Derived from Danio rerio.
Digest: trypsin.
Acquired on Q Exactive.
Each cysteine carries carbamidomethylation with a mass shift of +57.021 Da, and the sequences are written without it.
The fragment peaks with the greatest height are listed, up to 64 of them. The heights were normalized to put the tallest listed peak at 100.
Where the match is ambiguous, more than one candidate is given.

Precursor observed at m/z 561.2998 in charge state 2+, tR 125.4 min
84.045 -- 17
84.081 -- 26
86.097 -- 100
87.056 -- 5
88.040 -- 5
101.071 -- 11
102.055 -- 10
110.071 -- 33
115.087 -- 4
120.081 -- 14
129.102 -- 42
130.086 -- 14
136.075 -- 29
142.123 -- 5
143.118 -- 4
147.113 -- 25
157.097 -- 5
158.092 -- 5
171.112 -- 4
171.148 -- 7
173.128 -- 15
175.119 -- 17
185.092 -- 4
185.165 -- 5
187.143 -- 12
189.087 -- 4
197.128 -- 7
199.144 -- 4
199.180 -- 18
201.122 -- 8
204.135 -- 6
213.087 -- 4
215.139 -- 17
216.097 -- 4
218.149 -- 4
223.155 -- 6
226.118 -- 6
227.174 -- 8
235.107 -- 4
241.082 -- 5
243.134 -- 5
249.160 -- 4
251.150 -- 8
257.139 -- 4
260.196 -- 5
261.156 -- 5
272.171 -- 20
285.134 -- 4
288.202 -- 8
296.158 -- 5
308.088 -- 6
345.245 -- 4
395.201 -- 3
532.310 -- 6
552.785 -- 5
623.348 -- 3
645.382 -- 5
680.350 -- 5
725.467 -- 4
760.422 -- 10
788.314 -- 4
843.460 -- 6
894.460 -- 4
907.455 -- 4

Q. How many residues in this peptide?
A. A total of 10 residues.

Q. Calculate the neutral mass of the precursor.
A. 1120.585 Da, which is the difference m/z − 1.00728 multiplied by 2.

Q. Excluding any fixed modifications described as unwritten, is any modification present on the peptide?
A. Yes (oxidation on M3).

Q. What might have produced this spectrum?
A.
  LTM[Oxidation]DLANSLK, probability 99%

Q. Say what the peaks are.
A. 84.081: imm K-NH3 | 86.097: imm L/I | 87.056: imm N | 88.040: imm D | 129.102: y1-H2O | 130.086: y1-NH3 | 147.113: y1 | 187.143: a2 | 197.128: b2-H2O | 215.139: b2 | 260.196: y2 | 532.310: y5 | 552.785: precursor-NH3²⁺ | 645.382: y6 | 760.422: y7 | 843.460: y8-CH4SO | 907.455: y8

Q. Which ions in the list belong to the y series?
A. y1, y2, y5, y6, y7 and y8.